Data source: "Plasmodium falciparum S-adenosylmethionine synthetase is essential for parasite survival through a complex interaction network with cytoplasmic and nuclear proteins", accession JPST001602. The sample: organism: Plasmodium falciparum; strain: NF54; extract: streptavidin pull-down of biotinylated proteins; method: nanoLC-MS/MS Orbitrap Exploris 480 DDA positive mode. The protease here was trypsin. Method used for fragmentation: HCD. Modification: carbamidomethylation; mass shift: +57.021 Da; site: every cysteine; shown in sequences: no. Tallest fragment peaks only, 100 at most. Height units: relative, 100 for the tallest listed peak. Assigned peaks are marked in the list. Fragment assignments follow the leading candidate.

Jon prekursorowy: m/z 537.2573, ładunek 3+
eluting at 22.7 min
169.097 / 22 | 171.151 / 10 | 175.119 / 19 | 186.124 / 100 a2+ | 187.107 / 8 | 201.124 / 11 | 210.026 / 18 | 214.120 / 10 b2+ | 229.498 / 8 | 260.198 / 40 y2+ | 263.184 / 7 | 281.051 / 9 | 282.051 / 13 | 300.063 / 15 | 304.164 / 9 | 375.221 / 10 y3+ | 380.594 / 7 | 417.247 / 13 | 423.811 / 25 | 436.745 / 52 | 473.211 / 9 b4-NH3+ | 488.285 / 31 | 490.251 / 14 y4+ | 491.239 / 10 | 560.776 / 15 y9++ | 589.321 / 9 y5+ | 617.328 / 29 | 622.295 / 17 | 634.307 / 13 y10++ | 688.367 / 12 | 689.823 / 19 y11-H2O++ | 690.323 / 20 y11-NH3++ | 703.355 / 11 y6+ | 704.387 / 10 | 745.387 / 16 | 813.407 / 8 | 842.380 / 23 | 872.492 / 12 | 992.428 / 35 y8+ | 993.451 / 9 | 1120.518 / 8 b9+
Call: NVEFKCENVDDLK, probability 0.99
Theoretical neutral mass: 1608.7454 Da | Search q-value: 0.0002 | Order taken from the database: N1-V2, C6-E7, L12-K13